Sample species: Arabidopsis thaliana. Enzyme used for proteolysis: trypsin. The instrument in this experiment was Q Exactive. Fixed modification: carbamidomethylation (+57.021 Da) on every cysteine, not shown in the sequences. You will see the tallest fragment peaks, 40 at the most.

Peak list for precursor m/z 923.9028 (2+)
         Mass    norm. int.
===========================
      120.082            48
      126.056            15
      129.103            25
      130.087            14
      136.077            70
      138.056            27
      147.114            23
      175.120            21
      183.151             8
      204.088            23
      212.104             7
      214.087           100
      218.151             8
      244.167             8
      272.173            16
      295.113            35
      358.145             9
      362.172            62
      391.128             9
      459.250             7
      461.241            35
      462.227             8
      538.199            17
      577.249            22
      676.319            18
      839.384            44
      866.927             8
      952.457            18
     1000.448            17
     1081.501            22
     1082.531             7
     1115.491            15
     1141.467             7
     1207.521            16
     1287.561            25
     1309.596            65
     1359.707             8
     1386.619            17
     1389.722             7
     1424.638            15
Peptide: FM[+15.9949]QDPMEIYVDDEAK
Match probability: 0.99
Modifications: oxidation on M2
Theoretical neutral mass: 1845.7801 Da
Precursor mass error: +5.9 ppm
Backbone bonds with an ion: 11 of 14
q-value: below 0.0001
Neutral mass: 1845.791 Da
Marked peaks: 136.077 (imm Y), 1309.596 (y11), 120.082 (imm F), 839.384 (y7), 295.113 (b2), 129.103 (y1-18), 147.114 (y1), 577.249 (y5), 1081.501 (y9), 676.319 (y6), 952.457 (y8), 538.199 (b4), 1424.638 (y12), 130.087 (y1-17), 391.128 (internal M[+15.9949]QD), 358.145 (internal PME), 462.227 (y4), 218.151 (y2)